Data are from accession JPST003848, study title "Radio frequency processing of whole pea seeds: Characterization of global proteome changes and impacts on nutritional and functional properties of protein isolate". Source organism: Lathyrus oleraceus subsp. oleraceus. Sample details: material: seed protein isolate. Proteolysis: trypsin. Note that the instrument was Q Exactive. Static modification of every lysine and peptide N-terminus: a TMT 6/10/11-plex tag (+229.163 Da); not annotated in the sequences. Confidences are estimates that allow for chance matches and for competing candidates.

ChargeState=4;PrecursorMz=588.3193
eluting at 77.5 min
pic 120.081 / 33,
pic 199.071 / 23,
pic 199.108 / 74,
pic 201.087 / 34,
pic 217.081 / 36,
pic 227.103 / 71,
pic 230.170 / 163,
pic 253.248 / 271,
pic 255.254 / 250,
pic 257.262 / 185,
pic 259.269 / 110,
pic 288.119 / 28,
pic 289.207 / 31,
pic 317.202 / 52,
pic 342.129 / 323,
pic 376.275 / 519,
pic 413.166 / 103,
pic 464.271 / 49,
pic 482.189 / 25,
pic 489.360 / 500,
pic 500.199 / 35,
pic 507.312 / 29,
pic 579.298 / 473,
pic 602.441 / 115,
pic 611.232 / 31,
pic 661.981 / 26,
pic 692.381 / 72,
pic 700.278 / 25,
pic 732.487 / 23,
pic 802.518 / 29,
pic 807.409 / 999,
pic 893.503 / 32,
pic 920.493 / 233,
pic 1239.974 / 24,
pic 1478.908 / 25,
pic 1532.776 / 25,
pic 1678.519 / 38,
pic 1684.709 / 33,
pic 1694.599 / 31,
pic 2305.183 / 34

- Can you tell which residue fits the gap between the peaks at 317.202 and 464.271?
  Subtraction gives 147.069, which matches the residue mass of phenylalanine (F) (147.068).

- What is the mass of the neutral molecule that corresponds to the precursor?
  2349.248 Da, the result of (m/z minus 1.00728) times 4.

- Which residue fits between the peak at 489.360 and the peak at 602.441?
  The spacing of 113.081 matches leucine or isoleucine (L/I), whose residue mass is 113.084.

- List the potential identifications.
  SFDIDLPEDASEAEIIK (high, 99%)

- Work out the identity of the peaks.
  - F immonium, 120.08
- int. SE-H2O, 199.07
- int. PE-CO, 199.11
- int. EA, 201.09
- int. SE, 217.08
- int. PE, 227.10
- cleaved tag, 230.17
- int. ASE, 288.12
- a_1, 289.21
- b_1, 317.20
- int. PED, 342.13
- y_1, 376.28
- int. PEDA, 413.17
- b_2, 464.27
- y_2, 489.36
- int. PEDAS, 500.20
- b_3, 579.30
- y_3, 602.44
- b_4, 692.38
- y_5, 802.52
- b_5, 807.41
- b_6, 920.49